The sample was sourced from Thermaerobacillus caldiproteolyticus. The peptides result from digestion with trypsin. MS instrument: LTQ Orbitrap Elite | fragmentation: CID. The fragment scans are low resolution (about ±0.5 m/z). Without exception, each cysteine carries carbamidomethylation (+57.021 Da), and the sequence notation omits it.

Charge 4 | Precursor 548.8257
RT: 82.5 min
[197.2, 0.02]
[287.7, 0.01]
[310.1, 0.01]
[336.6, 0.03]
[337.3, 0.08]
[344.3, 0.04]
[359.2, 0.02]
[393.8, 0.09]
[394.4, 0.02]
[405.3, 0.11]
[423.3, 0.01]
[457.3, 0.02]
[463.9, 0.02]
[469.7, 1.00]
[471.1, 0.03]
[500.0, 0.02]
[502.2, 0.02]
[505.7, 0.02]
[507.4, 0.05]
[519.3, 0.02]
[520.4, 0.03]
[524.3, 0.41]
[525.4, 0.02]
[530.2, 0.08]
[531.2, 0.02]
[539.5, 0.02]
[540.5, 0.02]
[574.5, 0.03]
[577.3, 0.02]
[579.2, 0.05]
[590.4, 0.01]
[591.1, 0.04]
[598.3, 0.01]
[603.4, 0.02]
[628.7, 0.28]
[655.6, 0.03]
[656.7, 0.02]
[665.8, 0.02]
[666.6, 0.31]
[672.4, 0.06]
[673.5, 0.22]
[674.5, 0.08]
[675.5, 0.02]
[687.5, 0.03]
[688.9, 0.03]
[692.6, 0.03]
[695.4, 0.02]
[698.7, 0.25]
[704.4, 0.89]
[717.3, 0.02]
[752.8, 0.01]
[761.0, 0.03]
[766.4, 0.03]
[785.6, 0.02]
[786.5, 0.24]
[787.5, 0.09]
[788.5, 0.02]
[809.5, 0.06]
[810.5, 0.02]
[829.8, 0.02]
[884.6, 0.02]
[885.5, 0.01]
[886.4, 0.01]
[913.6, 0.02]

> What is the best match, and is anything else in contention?
VPLIIHIPGVTDKHPEVISK (prob. 99%)

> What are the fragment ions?
b7++	393.8
b4-H2O or y7++	405.3
y13+++ or y8++	469.7
b10++	520.4
b12++ or y17+++	628.7
y6	672.4
b6	673.5
b6 13C	674.5
y19+++	698.7
y13++	704.4
b7	786.5
b7 13C	787.5